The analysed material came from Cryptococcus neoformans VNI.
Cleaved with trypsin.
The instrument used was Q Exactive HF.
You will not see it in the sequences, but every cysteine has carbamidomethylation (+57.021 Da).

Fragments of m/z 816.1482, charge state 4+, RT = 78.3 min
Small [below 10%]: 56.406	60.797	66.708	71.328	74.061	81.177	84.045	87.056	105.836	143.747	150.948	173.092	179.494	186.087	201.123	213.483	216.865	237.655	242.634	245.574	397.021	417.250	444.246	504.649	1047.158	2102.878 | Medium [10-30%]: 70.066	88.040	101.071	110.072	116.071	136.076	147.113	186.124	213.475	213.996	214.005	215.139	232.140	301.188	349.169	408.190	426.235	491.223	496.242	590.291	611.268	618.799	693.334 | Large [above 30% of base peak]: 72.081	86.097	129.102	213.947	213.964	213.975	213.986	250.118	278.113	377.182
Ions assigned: 147.113 [y1 +K] | 74.061 [y1^2+] | 408.190 [y3 +CT] | 278.113 [b2 +NY] | 377.182 [b3 +V] | 491.223 [b4 +N] | 590.291 [b5 +V] | 129.102 [y1-H2O] | 116.071 [y2-NH3^2+] | 87.056 [a1] | 250.118 [a2] | 72.081 [immonium V] | 84.045 [immonium E-H2O] | 86.097 [immonium L/I] | 88.040 [immonium D] | 101.071 [immonium Q] | 110.072 [immonium H] | 136.076 [immonium Y]
What it could be:
1. NYVNVIVADKQDHLQYLDM(ox)EAAVAHCTK (low)
Precursor neutral mass: 3260.564 Da